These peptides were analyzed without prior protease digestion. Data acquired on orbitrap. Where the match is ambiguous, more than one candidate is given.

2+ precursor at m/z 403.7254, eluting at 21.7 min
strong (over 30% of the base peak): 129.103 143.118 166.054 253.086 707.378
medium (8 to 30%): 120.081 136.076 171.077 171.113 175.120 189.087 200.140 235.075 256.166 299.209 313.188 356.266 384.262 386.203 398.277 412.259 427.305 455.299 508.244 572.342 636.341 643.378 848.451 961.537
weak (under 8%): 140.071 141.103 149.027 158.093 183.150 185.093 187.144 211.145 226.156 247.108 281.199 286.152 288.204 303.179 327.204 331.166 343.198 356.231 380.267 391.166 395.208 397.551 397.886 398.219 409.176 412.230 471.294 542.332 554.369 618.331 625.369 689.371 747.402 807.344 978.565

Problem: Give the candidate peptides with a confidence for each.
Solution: VAKVGVSM[Oxidation] 99%

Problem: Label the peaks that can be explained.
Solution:
- 143.118: a2
- 166.054: y1
- 171.113: b2
- 189.087: y2-64
- 235.075: y2-18
- 253.086: y2
- 256.166: int VGV
- 281.199: b3-18
- 299.209: b3
- 343.198: int VGVS
- 356.231: int AKVG
- 380.267: b4-18
- 384.262: int KVGV
- 391.166: y4-18
- 398.277: b4
- 409.176: y4
- 427.305: a5
- 455.299: b5
- 508.244: y5
- 554.369: b6
- 572.342: y6-64
- 618.331: y6-18
- 636.341: y6
- 643.378: y7-64
- 689.371: y7-18
- 707.378: y7